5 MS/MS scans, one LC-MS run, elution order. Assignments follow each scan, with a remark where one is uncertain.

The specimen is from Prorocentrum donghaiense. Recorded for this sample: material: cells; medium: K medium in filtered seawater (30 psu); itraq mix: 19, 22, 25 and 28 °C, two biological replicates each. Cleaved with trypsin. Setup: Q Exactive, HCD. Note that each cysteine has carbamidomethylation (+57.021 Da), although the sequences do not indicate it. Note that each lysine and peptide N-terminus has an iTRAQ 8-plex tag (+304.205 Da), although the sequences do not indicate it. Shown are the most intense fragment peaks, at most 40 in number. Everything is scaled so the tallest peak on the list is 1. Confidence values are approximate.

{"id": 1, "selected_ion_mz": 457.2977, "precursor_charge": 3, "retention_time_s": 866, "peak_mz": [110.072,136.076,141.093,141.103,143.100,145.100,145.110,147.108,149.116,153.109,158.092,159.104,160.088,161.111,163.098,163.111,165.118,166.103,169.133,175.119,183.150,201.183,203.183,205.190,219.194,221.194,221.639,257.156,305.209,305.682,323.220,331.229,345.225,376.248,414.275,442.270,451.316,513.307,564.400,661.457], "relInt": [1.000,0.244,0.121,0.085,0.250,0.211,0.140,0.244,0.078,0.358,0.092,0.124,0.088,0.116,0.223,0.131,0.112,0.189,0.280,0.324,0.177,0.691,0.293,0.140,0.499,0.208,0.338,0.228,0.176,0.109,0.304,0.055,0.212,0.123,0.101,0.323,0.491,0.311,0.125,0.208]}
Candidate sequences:
1. HAPVPIK [75%]
Peak assignments: 110.072 imm(H), 221.639 b1^2, 257.156 b2^2, 305.209 intact tag, 305.682 b3^2, 331.229 y3^2, 414.275 a1, 442.270 b1, 451.316 y1, 513.307 b2, 564.400 y2, 661.457 y3

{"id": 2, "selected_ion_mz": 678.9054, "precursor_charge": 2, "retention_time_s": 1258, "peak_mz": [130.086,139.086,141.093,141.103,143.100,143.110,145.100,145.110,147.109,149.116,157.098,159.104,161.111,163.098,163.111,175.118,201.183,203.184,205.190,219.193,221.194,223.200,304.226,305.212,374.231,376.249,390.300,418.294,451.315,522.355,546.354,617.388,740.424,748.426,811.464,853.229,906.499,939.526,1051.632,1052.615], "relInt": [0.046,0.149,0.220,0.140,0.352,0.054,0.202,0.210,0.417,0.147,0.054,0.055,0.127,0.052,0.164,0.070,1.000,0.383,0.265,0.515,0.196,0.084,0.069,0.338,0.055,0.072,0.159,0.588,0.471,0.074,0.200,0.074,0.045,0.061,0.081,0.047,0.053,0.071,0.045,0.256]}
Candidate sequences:
1. LAGAMSAK [85%]
Theoretical neutral mass: 1355.8056 Da; Order not shown by the fragments: A2-G3
Peak assignments: 305.212 intact tag, 390.300 a1, 418.294 b1, 451.315 y1, 522.355 y2, 546.354 b3, 617.388 b4, 740.424 y4, 748.426 b5, 811.464 y5, 906.499 b7, 939.526 y7

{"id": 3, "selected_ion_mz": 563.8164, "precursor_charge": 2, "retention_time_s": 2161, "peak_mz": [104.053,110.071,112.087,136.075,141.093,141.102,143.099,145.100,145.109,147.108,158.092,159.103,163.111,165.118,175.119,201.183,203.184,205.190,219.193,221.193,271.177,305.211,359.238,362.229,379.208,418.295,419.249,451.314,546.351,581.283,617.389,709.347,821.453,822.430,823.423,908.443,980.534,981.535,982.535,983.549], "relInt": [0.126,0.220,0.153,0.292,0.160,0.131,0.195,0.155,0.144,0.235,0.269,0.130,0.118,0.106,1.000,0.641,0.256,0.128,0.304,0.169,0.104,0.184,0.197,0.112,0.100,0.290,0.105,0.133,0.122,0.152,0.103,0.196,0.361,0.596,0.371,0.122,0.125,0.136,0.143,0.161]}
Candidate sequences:
1. IQAMGFR [80%]
Peak assignments: 104.053 imm(M), 112.087 imm(R-NH3), 158.092 y1-NH3, 175.119 y1, 305.211 intact tag, 379.208 y3, 418.295 b1, 546.351 b2, 581.283 y5, 617.389 b3, 709.347 y6

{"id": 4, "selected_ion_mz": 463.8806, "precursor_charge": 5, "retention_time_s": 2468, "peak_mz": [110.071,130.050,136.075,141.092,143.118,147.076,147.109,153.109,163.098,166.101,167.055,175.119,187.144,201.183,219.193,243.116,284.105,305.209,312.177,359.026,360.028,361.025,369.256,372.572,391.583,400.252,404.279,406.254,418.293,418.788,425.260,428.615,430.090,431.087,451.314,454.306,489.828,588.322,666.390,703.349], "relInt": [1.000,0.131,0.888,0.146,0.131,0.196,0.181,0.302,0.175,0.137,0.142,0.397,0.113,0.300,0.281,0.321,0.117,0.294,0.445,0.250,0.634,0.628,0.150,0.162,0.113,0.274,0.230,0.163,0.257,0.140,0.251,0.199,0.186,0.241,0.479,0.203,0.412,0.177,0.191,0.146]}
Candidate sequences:
1. KVAAHTLIGLDYLHR [99%]
Theoretical neutral mass: 2314.3735 Da; Order not shown by the fragments: L7-L10
Peak assignments: 110.071 imm(H), 136.075 imm(Y), 175.119 y1, 305.209 intact tag, 312.177 y2, 369.256 b1^2, 372.572 b5^3, 406.254 b6^3, 418.788 b2^2, 425.260 y3, 454.306 b3^2, 489.828 b4^2, 588.322 y4, 703.349 y5

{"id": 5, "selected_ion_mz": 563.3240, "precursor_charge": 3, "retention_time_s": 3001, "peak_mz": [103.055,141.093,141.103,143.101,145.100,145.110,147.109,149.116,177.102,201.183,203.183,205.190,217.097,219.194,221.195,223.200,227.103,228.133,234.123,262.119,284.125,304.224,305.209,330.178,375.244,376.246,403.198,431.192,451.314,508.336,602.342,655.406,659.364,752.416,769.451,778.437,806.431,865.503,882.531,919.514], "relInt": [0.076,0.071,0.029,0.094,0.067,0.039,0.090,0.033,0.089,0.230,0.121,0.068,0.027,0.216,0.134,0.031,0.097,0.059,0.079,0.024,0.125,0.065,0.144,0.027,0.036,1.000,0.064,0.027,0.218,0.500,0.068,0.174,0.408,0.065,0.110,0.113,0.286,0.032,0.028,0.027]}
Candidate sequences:
1. APEGFLNFGK [99%]
Theoretical neutral mass: 1686.9555 Da; Order not shown by the fragments: P2-E3
Peak assignments: 227.103 int(PE), 228.133 int(LN), 234.123 int(NF-CO), 262.119 int(NF), 284.125 int(PEG), 305.209 intact tag, 376.246 b1, 431.192 int(PEGF), 451.314 y1, 508.336 y2, 602.342 b3, 655.406 y3, 659.364 b4, 752.416 y4-NH3, 769.451 y4, 778.437 a5, 806.431 b5, 865.503 y5-NH3, 882.531 y5, 919.514 b6